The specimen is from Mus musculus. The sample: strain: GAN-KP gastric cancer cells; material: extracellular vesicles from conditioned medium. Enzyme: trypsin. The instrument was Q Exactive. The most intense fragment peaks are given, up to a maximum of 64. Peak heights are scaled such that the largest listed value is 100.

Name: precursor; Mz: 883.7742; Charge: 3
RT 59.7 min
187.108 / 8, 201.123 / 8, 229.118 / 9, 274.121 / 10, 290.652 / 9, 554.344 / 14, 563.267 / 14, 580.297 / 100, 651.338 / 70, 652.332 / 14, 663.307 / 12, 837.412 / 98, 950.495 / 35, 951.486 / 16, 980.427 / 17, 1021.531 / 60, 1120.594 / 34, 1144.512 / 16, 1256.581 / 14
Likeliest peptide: DVSKENSGYYLC(cam)LVALWAPGHNR
ID confidence: highly likely
Lower-ranked matches: -
Modified residues: carbamidomethylation on C12 | Molecular formula: C118H177N33O35S | Precursor mass error: +7.6 ppm | Matched intensity: 84% | Bonds covered: 8 of 22 | Protein: Prostaglandin F2 receptor negative regulator (Ptgfrn, Q9WV91) | Location: 362-384 | Species: Mus musculus | Observed mass: 2648.301 Da | Order not shown by the fragments: D1-Y9, Y10-L11, C12-L13, P19-R23
Annotated peaks: a2 at 187.11; int(LC(cam)) at 274.12; y5^2 at 290.65; y5-NH3 at 563.27; y5 at 580.30; y6 at 651.34; y7 at 837.41; y8 at 950.50; b9 at 980.43; y9 at 1021.53; y10 at 1120.59; b11 at 1256.58